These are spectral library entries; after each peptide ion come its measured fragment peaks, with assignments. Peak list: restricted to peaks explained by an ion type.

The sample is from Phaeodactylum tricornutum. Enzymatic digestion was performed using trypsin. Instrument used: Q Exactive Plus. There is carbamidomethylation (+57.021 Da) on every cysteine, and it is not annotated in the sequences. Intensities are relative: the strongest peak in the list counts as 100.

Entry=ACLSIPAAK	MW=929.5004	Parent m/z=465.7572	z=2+
mz, int, Ion
70.066, 23, immonium P
84.081, 16, immonium K-NH3
86.097, 100, immonium L/I
129.102, 23, y1-H2O
130.086, 8, y1-NH3
147.112, 12, y1
169.097, 8, int. PA
200.139, 9, y2-H2O
201.123, 10, y2-NH3
204.080, 16, a2
218.149, 13, y2
232.074, 29, b2
240.134, 14, int. PAA
353.218, 8, int. IPAA
386.239, 62, y4
586.354, 13, y6
699.438, 15, y7
Probability correct: 99%

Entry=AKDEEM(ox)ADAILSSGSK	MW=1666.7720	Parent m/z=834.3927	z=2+
mz, int, Ion
129.102, 100, y1-H2O
130.086, 9, y1-NH3
147.113, 10, y1
200.139, 22, b2
234.144, 10, y2
291.166, 14, y3
297.155, 4, b3-H2O
315.165, 14, b3
378.198, 15, y4
444.207, 7, b4
465.230, 34, y5
573.252, 6, b5
578.313, 24, y6
656.292, 6, b6-CH4SO
691.398, 8, y7
762.436, 15, y8
802.394, 13, parent-CH4SO(2+)
802.895, 15, parent-CH4SO(2+) isotope
825.380, 5, parent-H2O(2+)
877.465, 11, y9
948.500, 14, y10
977.388, 6, b9
1031.536, 10, y11-CH4SO
1090.471, 6, b10
1095.532, 6, y11
1289.616, 5, y13-CH4SO
1353.611, 4, y13
1404.650, 11, y14-CH4SO
1468.650, 10, y14
Probability correct: 99%

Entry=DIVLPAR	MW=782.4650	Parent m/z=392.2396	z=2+
mz, int, Ion
70.066, 54, immonium P
72.081, 30, immonium V
86.097, 70, immonium L/I
88.040, 5, a1
141.102, 17, int. PA-CO
158.092, 4, y1-NH3
169.097, 10, int. PA
175.119, 30, y1
185.164, 8, int. IV-CO
201.123, 100, a2
213.159, 3, int. IV
229.117, 22, b2
326.181, 14, y3-NH3
328.188, 3, b3
343.208, 26, y3
456.292, 23, y4
555.360, 47, y5
Probability correct: 95%

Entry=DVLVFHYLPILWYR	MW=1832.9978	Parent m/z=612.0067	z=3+
mz, int, Ion
136.075, 26, immonium Y
175.118, 19, y1
183.149, 22, int. LP-CO
185.164, 7, int. VL-CO
187.107, 100, a2
211.143, 16, int. LP
213.159, 8, int. VL
215.101, 25, b2
257.138, 9, int. FH-CO
273.132, 4, int. HY-CO
285.132, 17, int. FH
301.128, 8, int. HY
321.156, 4, y2-NH3
328.184, 4, b3
338.180, 6, y2
384.199, 9, int. VFH
448.197, 19, int. FHY
524.261, 21, y3
637.343, 32, y4
711.378, 9, b6
750.429, 10, y5
847.478, 58, y6
874.443, 10, b7
960.560, 18, y7
987.519, 4, b8
1123.626, 28, y8
1260.678, 4, y9
Probability correct: 99%

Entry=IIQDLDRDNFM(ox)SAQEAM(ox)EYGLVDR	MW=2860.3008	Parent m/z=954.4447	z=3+
mz, int, Ion
199.179, 100, a2
201.122, 30, int. DL-CO
227.175, 44, b2
229.117, 25, int. DL
258.108, 24, int. QE
290.145, 37, y2
389.213, 32, y3
559.320, 75, y5
722.381, 72, y6
834.408, 37, y7-NH3
851.426, 53, y7
934.460, 45, y8-CH4SO
998.462, 38, y8
1005.499, 65, y9-CH4SO
1066.522, 23, b9-NH3
1069.493, 54, y9
1083.535, 28, b9
1134.542, 49, y10-CH4SO
1198.542, 39, y10
1230.608, 35, b10
1262.603, 39, y11-CH4SO
1277.568, 21, b22-H2O(2+)
1286.585, 29, b22(2+)
1309.573, 21, y11-NH3
1310.565, 23, y11-NH3 isotope
1326.606, 22, y11
Probability correct: 99%